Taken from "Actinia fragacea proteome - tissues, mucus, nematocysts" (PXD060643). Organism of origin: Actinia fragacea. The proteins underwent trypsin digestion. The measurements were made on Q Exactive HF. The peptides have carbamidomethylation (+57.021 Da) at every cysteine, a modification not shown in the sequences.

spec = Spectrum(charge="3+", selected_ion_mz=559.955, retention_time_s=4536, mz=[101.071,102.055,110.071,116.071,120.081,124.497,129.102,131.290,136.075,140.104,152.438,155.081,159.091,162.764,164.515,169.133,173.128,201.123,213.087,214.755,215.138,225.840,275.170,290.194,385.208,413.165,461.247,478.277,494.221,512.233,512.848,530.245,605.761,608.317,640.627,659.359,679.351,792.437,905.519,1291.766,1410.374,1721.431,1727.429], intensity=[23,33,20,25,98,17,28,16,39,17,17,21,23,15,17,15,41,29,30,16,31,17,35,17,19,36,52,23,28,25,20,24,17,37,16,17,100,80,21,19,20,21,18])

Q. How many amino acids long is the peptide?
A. It contains 15 residues.

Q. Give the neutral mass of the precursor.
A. 1676.843 Da [(m/z − 1.00728) × 3].

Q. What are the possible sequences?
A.
1) EAETVDQLLAFWGAK (0.99)

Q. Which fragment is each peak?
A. {"immonium Q": 101.071, "a1": 102.055, "immonium F": 120.081, "y1-H2O": 129.102, "immonium W": 159.091, "y2-NH3": 201.123, "y3": 275.170, "b4-H2O": 413.165, "y4": 461.247, "b5-H2O": 512.233, "b5": 530.245, "y5": 608.317, "y6": 679.351, "y7": 792.437, "y8": 905.519}